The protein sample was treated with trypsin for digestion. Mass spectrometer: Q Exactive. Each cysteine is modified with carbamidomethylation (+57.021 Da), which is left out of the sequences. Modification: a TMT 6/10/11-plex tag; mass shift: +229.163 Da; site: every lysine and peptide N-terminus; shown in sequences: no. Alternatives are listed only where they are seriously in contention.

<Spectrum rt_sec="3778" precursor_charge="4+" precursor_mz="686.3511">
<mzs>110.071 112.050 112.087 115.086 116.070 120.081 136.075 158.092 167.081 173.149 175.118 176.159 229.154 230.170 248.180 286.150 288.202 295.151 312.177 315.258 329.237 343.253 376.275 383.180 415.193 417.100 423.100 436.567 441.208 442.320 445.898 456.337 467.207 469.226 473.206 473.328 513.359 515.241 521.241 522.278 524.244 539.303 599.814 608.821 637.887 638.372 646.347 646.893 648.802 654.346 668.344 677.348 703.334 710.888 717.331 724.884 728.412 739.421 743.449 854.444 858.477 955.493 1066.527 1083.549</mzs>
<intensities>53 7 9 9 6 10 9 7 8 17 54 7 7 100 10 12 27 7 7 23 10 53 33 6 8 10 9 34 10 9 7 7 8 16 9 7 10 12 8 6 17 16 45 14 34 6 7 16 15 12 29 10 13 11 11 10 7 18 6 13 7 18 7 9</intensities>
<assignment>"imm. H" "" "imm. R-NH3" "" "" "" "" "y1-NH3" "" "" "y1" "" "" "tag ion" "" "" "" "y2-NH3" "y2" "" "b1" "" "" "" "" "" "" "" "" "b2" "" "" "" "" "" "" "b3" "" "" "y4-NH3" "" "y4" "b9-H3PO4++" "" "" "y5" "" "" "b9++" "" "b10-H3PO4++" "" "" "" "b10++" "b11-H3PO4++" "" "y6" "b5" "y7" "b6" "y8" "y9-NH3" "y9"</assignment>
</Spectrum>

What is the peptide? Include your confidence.
VLATEDRS[+79.9663]DHLIQTDTVNLHR
Posterior probability: 0.95

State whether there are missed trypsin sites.
Missed cleavage count: 1; located after R7.

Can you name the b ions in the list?
b1, b2, b3, b5, b6, b9 and b10.

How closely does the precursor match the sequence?
Using the theoretical m/z of 686.3498, one obtains an error of +1.9 ppm.